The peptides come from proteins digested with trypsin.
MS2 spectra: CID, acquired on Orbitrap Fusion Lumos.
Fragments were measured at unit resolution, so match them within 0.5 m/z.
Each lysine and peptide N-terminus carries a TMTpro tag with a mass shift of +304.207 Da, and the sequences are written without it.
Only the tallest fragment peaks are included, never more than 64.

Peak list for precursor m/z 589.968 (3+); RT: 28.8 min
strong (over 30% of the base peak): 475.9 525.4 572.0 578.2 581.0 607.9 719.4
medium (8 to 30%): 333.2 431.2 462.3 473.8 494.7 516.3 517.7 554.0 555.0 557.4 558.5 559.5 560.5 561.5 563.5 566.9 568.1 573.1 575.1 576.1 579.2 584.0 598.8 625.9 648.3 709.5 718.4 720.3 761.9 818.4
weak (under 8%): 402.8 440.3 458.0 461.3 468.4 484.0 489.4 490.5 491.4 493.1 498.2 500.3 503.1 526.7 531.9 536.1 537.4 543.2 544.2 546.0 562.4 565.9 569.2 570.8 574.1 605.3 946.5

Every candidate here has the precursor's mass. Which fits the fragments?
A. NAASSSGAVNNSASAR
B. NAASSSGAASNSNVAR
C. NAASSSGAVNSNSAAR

A, NAASSSGAVNNSASAR. Ion types: b and y; matched: 12 for A, 9 for B and 10 for C.

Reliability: 99%
What each peak is: 333.2 = y3, 462.3 = a2, 473.8 = y10^2, 475.9 = b8^2, 491.4 = y5, 516.3 = b9-18^2, 517.7 = y11^2, 525.4 = b9^2, 584.0 = precursor-18^3, 605.3 = y6, 648.3 = b4, 709.5 = b13-18^2, 718.4 = b13^2 or b5-17, 719.4 = y7, 720.3 = y7+i, 761.9 = b14^2, 818.4 = y8, 946.5 = y10